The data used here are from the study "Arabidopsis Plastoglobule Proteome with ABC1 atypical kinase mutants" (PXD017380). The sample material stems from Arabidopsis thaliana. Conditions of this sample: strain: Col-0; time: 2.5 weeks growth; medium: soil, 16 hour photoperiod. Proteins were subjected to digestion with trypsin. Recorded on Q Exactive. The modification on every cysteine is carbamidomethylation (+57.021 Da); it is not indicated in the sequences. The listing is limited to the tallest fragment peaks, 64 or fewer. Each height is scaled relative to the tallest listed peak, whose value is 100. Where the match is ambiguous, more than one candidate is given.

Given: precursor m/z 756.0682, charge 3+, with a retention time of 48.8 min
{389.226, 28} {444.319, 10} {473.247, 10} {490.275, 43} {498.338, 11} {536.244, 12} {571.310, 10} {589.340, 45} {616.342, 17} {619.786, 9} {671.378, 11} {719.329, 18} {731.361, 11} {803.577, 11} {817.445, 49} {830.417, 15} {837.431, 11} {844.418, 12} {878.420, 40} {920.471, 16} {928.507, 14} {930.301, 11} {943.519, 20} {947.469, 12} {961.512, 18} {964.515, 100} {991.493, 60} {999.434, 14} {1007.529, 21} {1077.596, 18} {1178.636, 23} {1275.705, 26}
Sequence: LFQM[Oxidation]INDLPTIFEVVTGNAK
Posterior probability: 90%
Monoisotopic mass: 2265.1715 Da
Error: +5.0 ppm
Matched intensity: 56%
Residues whose order the peaks leave open: L1-M4, I5-D7, E13-V14, V15-K20
Interpreted peaks: 589.340 is y6, 817.445 is y8, 964.515 is y9, 1077.596 is y10, 1178.636 is y11, 1275.705 is y12, 536.244 is b4, 878.420 is b7, 991.493 is b8, 571.310 is y6-H2O, 671.378 is y7-NH3, 947.469 is y9-NH3